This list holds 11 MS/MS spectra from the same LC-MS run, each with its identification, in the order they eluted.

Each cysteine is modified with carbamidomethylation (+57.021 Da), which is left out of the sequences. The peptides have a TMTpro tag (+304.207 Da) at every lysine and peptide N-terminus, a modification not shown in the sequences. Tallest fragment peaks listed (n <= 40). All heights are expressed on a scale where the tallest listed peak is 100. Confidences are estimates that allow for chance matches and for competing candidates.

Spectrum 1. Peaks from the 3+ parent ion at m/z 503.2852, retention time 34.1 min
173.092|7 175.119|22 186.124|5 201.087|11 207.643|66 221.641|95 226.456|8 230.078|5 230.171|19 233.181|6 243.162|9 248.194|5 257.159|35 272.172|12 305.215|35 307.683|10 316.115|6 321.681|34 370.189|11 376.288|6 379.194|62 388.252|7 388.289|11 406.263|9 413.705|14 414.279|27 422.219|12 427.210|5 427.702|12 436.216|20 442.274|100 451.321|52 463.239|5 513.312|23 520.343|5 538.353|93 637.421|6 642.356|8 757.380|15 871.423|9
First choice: HAEDNVSK, probability 99%
Elemental formula: C52[13C]14H108N14[15N]4O21; Theoretical neutral mass: 1506.8288 Da
Annotated peaks: y1 = 451.321, y2 = 538.353, y3 = 637.421, b1 = 442.274, b1^2 = 221.641, b2 = 513.312, b2^2 = 257.159, b3 = 642.356, b3^2 = 321.681, b4 = 757.380, b4^2 = 379.194, b5 = 871.423, b5^2 = 436.216, y2-H2O = 520.343, b4-H2O^2 = 370.189, b5-H2O^2 = 427.210, b5-NH3^2 = 427.702, a1 = 414.279, int AE-CO = 173.092, int AE = 201.087, int DN = 230.078, int AED = 316.115, cleaved tag = 305.215

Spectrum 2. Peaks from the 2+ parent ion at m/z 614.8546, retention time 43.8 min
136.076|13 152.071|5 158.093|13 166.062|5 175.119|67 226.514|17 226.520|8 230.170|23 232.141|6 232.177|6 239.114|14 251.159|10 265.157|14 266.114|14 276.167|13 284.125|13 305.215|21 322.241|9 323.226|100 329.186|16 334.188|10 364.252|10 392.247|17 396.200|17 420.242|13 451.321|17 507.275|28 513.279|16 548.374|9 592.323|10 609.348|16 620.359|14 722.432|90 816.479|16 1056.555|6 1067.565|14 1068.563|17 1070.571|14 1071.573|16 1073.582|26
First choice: SDLPVHTR, probability 99%
Elemental formula: C47[13C]7H90N14[15N]2O16; Theoretical neutral mass: 1227.6896 Da
Annotated peaks: y1 = 175.119, y2 = 276.167, y5 = 609.348, y6 = 722.432, b1 = 392.247, b2 = 507.275, b3 = 620.359, b5 = 816.479, y1-NH3 = 158.093, y3-NH3 = 396.200, y5-NH3 = 592.323, a1 = 364.252, int HT = 239.114, int PVH = 334.188, cleaved tag = 305.215

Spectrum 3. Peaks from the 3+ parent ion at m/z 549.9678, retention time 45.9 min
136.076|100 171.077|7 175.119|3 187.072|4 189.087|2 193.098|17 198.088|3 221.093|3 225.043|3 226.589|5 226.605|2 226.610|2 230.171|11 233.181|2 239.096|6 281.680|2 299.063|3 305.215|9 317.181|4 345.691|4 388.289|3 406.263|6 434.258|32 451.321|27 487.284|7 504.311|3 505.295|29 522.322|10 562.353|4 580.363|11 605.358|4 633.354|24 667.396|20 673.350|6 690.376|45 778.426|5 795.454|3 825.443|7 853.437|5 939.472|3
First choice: EAQGYQSEK, probability 99%
Elemental formula: C59[13C]14H116N14[15N]4O24; Theoretical neutral mass: 1646.8761 Da
Annotated peaks: y1 = 451.321, y2 = 580.363, y3 = 667.396, y4 = 795.454, b1 = 434.258, b2 = 505.295, b3 = 633.354, b4 = 690.376, b5 = 853.437, y2-H2O = 562.353, y2-H2O^2 = 281.680, y4-NH3 = 778.426, b2-H2O = 487.284, b4-NH3 = 673.350, a1 = 406.263, a3 = 605.358, a5 = 825.443, int GY-CO = 193.098, int GY = 221.093, imm Y = 136.076, cleaved tag = 305.215

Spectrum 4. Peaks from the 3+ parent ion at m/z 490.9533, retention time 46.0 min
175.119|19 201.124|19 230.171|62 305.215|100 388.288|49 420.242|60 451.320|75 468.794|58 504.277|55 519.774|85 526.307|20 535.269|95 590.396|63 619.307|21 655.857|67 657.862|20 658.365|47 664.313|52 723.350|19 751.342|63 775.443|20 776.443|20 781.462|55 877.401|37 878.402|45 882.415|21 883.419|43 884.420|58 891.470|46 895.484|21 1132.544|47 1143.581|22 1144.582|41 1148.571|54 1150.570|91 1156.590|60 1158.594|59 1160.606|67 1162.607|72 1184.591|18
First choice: DDESLRK, probability 98%
Elemental formula: C50[13C]14H109N13[15N]4O21; Theoretical neutral mass: 1469.8335 Da
Annotated peaks: y1 = 451.320, y5^2 = 468.794, y6^2 = 526.307, b1 = 420.242, b2 = 535.269, b3 = 664.313, b4 = 751.342, y2-NH3 = 590.396, a4 = 723.350, cleaved tag = 305.215

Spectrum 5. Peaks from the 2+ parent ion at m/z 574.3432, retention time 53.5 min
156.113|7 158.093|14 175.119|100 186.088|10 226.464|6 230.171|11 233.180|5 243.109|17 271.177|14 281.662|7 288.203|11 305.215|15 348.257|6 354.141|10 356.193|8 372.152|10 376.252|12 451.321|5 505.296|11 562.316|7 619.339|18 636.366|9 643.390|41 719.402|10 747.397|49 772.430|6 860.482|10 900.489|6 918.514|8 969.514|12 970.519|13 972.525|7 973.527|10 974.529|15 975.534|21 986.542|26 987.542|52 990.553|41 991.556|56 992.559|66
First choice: AEGGQILR, probability 99%
Elemental formula: C43[13C]7H87N13[15N]2O15; Theoretical neutral mass: 1146.6682 Da
Annotated peaks: y1 = 175.119, y2 = 288.203, y6 = 643.390, y7 = 772.430, b1 = 376.252, b2 = 505.296, b3 = 562.316, b4 = 619.339, b5 = 747.397, b6 = 860.482, y1-NH3 = 158.093, y2-NH3 = 271.177, a1 = 348.257, a5 = 719.402, int GGQ = 243.109, int GGQI = 356.193, int EGGQ = 372.152, cleaved tag = 305.215

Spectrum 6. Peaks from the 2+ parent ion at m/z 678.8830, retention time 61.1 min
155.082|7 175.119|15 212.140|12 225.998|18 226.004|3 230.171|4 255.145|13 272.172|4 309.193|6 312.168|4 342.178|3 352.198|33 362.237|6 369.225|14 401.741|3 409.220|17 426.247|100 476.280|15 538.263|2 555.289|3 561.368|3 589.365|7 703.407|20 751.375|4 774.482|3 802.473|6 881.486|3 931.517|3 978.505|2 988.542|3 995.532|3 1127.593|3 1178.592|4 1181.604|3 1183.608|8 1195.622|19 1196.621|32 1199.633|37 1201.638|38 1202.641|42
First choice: GNINVEGPPR, probability 99%
Elemental formula: C52[13C]7H98N16[15N]2O18; Theoretical neutral mass: 1355.7482 Da
Annotated peaks: y1 = 175.119, y2 = 272.172, y3 = 369.225, y4 = 426.247, y5 = 555.289, y8 = 881.486, y9 = 995.532, b1 = 362.237, b2 = 476.280, b3 = 589.365, b4 = 703.407, b5 = 802.473, b6 = 931.517, b7 = 988.542, y2-NH3 = 255.145, y3-NH3 = 352.198, y4-NH3 = 409.220, y5-NH3 = 538.263, y7-NH3 = 751.375, y9-NH3 = 978.505, a3 = 561.368, a5 = 774.482, int GP = 155.082, int NIN = 342.178

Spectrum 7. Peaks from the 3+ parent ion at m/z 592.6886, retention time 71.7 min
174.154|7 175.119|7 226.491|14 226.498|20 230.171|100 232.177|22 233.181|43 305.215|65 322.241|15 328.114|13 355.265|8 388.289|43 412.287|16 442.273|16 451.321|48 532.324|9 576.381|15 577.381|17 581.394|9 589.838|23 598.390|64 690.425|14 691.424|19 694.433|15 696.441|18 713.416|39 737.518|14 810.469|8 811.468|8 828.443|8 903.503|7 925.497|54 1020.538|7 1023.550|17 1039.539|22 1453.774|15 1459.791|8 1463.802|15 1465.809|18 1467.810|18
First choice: KNPDDFK, probability 99%
Elemental formula: C62[13C]21H133N13[15N]6O22; Theoretical neutral mass: 1775.0399 Da
Annotated peaks: y1 = 451.321, y2 = 598.390, y3 = 713.416, y4 = 828.443, y5 = 925.497, y6 = 1039.539, b1 = 737.518, b4^2 = 532.324, b5^2 = 589.838, int PDD = 328.114, cleaved tag = 305.215

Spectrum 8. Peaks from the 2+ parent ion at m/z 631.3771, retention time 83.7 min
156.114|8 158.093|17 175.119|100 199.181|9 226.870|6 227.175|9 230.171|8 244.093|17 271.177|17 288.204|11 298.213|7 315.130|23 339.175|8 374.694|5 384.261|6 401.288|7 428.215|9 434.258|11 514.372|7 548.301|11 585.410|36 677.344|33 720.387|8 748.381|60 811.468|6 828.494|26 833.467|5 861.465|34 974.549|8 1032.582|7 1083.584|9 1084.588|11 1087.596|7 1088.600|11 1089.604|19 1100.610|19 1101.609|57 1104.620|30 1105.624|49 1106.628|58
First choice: ENEALLLR, probability 99%
Elemental formula: C49[13C]7H97N13[15N]2O17; Theoretical neutral mass: 1260.7362 Da
Annotated peaks: y1 = 175.119, y2 = 288.204, y3 = 401.288, y4 = 514.372, y5 = 585.410, y7 = 828.494, b1 = 434.258, b2 = 548.301, b3 = 677.344, b4 = 748.381, b5 = 861.465, b6 = 974.549, y1-NH3 = 158.093, y2-NH3 = 271.177, y3-NH3 = 384.261, y7-NH3 = 811.468, a4 = 720.387, a5 = 833.467, int LL-CO = 199.181, int LL = 227.175, int NE = 244.093, int ALL = 298.213, int NEA = 315.130, int NEAL = 428.215

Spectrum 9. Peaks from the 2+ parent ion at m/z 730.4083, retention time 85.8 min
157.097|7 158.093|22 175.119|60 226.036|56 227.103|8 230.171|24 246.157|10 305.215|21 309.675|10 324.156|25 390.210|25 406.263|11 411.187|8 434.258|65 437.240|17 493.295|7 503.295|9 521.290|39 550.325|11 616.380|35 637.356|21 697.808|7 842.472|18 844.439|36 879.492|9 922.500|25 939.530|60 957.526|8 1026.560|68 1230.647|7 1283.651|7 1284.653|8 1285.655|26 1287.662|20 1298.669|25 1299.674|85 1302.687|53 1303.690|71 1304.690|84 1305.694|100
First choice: ESPPEILSGAR, probability 99%
Elemental formula: C57[13C]7H107N15[15N]2O21; Theoretical neutral mass: 1458.8003 Da
Annotated peaks: y1 = 175.119, y2 = 246.157, y4 = 390.210, y5 = 503.295, y6 = 616.380, y8 = 842.472, y9 = 939.530, y10 = 1026.560, b1 = 434.258, b2 = 521.290, b5 = 844.439, b6 = 957.526, y1-NH3 = 158.093, y9-NH3 = 922.500, a1 = 406.263, a2 = 493.295, int PE = 227.103, int PPE = 324.156, int SPPE = 411.187, int PPEI = 437.240, int PPEIL = 550.325, int PPEILS = 637.356, cleaved tag = 305.215

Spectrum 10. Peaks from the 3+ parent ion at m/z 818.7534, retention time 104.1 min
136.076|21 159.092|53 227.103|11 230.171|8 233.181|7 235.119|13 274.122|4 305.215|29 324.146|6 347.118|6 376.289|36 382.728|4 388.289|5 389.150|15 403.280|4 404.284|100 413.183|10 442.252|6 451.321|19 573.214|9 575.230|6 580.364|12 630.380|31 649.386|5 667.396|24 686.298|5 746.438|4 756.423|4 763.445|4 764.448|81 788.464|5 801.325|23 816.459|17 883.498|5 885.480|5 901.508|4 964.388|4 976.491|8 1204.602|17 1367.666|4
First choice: VPEWCLDYWHPSEK, probability 99%
Elemental formula: C102[13C]14H166N22[15N]4O30S; Theoretical neutral mass: 2453.2335 Da
Annotated peaks: y1 = 451.321, y2 = 580.364, y3 = 667.396, y4 = 764.448, y4^2 = 382.728, y5 = 901.508, b1 = 404.284, b3 = 630.380, b4 = 816.459, b5 = 976.491, b7 = 1204.602, b8 = 1367.666, y3-H2O = 649.386, y4-H2O = 746.438, y5-H2O = 883.498, y5-H2O^2 = 442.252, a1 = 376.289, a4 = 788.464, int PE = 227.103, int HP = 235.119, int CL = 274.122, int WH = 324.146, int WC = 347.118, int CLD = 389.150, int PEW = 413.183, int PEWC = 573.214, int WCLD = 575.230, int PEWCL = 686.298, int PEWCLD = 801.325, imm Y = 136.076, imm W = 159.092, cleaved tag = 305.215

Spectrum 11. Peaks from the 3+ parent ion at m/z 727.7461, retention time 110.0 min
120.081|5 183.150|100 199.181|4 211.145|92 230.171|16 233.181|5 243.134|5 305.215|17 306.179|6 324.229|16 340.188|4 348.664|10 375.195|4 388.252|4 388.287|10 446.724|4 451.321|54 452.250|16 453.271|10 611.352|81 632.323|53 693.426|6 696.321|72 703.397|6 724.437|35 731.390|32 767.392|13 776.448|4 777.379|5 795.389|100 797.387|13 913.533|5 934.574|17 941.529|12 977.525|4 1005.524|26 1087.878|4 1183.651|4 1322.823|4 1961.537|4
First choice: M[Oxidation]EDVPLLEPLICK, probability 99%
Elemental formula: C85[13C]14H167N17[15N]4O28S2; Theoretical neutral mass: 2180.2082 Da
Annotated peaks: y1 = 451.321, y2 = 611.352, y2^2 = 306.179, y3 = 724.437, y5 = 934.574, b1 = 452.250, b3 = 696.321, b4 = 795.389, b6 = 1005.524, b3-CH4SO = 632.323, b4-CH4SO = 731.390, b4-H2O = 777.379, b6-CH4SO = 941.529, b8-CH4SO = 1183.651, a4 = 767.392, a6 = 977.525, int PL-CO = 183.150, int PL = 211.145, int LE = 243.134, int PLL = 324.229, int LEP = 340.188, int PLLE = 453.271, cleaved tag = 305.215

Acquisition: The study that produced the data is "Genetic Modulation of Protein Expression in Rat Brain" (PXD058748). Taxon: Rattus norvegicus. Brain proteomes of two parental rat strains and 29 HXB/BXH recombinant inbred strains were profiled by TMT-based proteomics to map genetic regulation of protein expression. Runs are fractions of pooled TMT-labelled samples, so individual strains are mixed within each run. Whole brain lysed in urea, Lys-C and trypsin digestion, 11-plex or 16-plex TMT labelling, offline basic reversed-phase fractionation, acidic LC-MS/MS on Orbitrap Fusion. Protein cleavage by trypsin. Spectra were acquired by HCD fragmentation; the instrument was Orbitrap Fusion.